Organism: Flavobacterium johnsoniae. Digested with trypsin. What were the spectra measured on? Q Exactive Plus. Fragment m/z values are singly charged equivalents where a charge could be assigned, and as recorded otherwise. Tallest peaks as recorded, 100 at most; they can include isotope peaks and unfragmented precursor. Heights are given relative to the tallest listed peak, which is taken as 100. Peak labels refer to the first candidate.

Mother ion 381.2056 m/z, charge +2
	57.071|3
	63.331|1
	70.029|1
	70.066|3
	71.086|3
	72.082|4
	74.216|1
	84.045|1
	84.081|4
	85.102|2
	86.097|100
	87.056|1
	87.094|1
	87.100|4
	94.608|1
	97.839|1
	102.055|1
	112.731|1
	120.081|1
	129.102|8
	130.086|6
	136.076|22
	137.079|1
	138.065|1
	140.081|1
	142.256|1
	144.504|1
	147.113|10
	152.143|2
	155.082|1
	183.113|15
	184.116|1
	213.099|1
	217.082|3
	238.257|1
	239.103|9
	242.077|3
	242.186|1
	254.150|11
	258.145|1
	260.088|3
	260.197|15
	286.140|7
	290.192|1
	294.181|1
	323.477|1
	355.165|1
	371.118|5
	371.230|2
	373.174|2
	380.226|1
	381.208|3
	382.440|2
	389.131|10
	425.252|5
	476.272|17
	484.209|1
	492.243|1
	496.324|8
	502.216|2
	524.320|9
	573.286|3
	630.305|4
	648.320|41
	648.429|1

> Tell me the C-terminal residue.
Lysine, written K.

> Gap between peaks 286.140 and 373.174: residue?
Difference 87.034, in line with serine (S) (residue mass 87.032).

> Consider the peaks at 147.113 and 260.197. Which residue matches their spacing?
The observed gap, 113.084, agrees with the residue mass of leucine or isoleucine (L/I), 113.084.

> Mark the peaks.
84.045: E-H2O immonium, 84.081: K-NH3 immonium, 86.097: L/I immonium, 87.100: L/I immonium 13C, 102.055: E immonium, 129.102: y1-H2O, 130.086: y1-NH3, 147.113: y1, 217.082: internal SE, 242.077: internal GDS-H2O, 242.186: y2-H2O, 258.145: a3, 260.088: internal GDS, 260.197: y2, 286.140: b3, 355.165: b4-H2O, 371.230: y3-H2O, 373.174: b4, 381.208: precursor^2+, 389.131: internal GDSE, 476.272: y4, 484.209: b5-H2O, 502.216: b5, 573.286: y5-H2O, 630.305: y6-H2O, 648.320: y6

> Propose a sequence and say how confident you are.
LGDSELK (prob. 98%)

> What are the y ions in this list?
y1, y2, y4 and y6.

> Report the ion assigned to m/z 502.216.
The peak at m/z 502.216 is the ion b5, which here means the first 5 residues (LGDSE), charge 1+.